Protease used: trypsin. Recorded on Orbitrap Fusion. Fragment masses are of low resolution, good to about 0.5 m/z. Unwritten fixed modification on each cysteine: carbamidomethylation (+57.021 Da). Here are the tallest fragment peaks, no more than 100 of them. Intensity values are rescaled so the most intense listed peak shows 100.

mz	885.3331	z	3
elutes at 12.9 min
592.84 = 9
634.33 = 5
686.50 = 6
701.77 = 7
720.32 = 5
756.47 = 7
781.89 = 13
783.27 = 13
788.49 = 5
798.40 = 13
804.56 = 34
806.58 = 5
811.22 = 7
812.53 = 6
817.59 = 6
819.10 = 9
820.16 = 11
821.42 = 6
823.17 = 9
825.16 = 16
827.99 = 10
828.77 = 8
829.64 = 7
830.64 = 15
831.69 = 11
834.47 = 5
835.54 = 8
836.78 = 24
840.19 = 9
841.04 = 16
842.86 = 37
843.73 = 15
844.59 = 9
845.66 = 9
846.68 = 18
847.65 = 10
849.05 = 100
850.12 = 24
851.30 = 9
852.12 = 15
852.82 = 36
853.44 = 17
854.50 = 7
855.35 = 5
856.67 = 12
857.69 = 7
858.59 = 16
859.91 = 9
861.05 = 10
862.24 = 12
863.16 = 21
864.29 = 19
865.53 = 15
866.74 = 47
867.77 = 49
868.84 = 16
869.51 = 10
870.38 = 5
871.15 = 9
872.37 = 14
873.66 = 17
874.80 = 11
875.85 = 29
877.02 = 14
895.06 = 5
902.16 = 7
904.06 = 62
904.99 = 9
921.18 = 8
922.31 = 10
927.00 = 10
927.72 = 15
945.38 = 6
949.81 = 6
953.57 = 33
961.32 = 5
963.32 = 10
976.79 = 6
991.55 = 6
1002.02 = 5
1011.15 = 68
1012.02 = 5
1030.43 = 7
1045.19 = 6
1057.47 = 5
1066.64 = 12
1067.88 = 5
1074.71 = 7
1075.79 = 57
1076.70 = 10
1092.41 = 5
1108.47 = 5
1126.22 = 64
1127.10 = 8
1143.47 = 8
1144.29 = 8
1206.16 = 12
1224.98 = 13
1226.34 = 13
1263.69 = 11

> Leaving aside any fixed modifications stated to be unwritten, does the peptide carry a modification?
Yes. On the peptide: oxidation on M13.

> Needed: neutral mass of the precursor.
2652.977 Da, found by subtracting 1.00728 from the m/z and multiplying the difference by 3.

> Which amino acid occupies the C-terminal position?
Residue: lysine (K).

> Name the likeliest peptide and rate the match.
GADCTEDVDECAM[Oxidation]ANSNPCEHAGK, 99%

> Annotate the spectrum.
798.40: y7, 701.77: y13^2, 781.89: y14^2, 904.06: y16^2, 953.57: y17^2, 1011.15: y18^2, 1075.79: y19^2, 1126.22: y20^2, 1206.16: y21^2, 804.56: y21^3, 1263.69: y22^2, 842.86: y22^3, 866.74: y23^3, 634.33: b6, 963.32: b9, 1092.41: b10, 1057.47: b19^2

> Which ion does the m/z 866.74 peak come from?
m/z 866.74: y23^3, the last 23 residues (ADCTEDVDECAMANSNPCEHAGK), charge 3+.

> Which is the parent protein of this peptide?
Neurogenic locus notch homolog protein 2 (NOTCH2, A0A9L0RJG7), residues 409 to 432.